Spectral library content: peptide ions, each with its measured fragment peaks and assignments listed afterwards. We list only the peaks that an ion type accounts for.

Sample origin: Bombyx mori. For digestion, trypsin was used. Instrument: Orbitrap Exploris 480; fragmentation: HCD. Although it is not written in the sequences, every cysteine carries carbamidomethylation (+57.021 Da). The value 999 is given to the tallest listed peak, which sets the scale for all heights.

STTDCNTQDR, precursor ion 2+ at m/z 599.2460
133.044: 216 [imm. C(cam)] / 161.093: 659 [a2] / 171.078: 523 [b2-H2O] / 175.121: 593 [y1] / 185.093: 102 [internal TT-H2O] / 189.088: 637 [b2] / 199.073: 73 [internal TD-H2O] / 203.104: 54 [internal TT] / 217.083: 166 [internal TD] / 272.126: 241 [b3-H2O]
273.124: 69 [y2-NH3] / 275.082: 60 [internal CN] / 276.065: 77 [internal DC] / 290.148: 230 [y2] / 377.114: 52 [internal TDC] / 387.153: 54 [b4-H2O] / 388.657: 64 [y6-NH3^2] / 397.170: 63 [y6^2] / 401.181: 74 [y3-NH3] / 418.207: 243 [y3]
496.203: 54 [y8-H2O^2] / 519.256: 396 [y4] / 616.274: 161 [y5-NH3] / 633.300: 594 [y5] / 776.306: 165 [y6-NH3] / 793.331: 999 [y6] / 891.338: 108 [y7-NH3] / 991.398: 87 [y8-H2O] / 992.390: 105 [y8-NH3] / 1009.407: 861 [y8]
Confidence: secure